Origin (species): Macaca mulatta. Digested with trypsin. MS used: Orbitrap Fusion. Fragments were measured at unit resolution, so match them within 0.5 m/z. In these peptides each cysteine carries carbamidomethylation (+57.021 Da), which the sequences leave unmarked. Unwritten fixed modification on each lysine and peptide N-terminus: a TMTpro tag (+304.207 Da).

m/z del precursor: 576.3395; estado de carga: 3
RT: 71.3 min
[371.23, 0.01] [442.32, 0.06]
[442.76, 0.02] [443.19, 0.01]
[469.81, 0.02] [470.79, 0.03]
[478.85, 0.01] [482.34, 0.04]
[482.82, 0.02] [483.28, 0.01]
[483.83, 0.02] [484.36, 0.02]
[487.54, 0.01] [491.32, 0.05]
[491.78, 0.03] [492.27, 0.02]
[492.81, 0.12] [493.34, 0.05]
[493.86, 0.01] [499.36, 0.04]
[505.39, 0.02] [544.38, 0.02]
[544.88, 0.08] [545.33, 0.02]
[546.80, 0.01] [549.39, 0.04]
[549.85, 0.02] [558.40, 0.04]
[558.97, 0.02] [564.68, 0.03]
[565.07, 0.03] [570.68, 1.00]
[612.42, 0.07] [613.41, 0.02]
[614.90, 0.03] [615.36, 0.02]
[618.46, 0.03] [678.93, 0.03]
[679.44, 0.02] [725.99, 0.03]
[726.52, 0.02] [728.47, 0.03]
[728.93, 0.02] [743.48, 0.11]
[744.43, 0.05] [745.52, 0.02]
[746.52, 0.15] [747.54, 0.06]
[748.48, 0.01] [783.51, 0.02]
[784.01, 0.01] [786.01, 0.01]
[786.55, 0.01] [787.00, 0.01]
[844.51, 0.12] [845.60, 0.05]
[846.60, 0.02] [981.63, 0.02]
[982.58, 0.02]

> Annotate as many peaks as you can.
499.36 y4; 612.42 y5; 743.48 y6; 844.51 y7; 981.63 y8; 491.32 y8^2+; 505.39 b2; 618.46 b3; 746.52 b4; 442.32 b5^2+; 492.81 b6^2+; 558.40 b7^2+; 614.90 b8^2+; 678.93 b9^2+; 570.68 parent-H2O^3+; 613.41 y5 isotope; 744.43 y6 isotope; 747.54 b4 isotope; 845.60 y7 isotope; 982.58 y8 isotope

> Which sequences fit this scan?
  ISLQHTMIQVPR: 99%